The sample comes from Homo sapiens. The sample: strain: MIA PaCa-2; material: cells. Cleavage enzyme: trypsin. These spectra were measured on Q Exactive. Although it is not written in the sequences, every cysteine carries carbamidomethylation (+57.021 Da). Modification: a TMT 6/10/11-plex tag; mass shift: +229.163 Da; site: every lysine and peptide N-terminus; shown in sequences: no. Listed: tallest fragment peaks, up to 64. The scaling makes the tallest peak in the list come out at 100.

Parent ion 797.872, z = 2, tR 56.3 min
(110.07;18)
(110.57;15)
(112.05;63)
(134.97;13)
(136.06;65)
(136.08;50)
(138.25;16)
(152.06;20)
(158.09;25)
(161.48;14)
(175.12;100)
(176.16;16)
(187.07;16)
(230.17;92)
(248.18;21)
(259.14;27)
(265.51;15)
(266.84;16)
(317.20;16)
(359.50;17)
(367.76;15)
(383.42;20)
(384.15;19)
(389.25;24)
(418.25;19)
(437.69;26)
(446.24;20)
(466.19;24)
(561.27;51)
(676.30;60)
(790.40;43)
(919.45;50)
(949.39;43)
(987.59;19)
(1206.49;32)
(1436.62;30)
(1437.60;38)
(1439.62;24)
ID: SEDDESGAGELTR (99%)
Chemical formula: C60[13C]4H104N17[15N]O29
Monoisotopic mass: 1593.7321 Da
Explained intensity: 52%
Backbone bonds with an ion: 8 of 12
Residues the ladder does not order: S6-G7, A8-E10, L11-T12
Annotation: y1-NH3 at 158.09, y1 at 175.12, internal GE at 187.07, tag ion at 230.17, y2-NH3 at 259.14, b1 at 317.20, y3 at 389.25, a2 at 418.25, b2 at 446.24, b3 at 561.27, b4 at 676.30, y8 at 790.40, y9 at 919.45, b7 at 949.39, b10 at 1206.49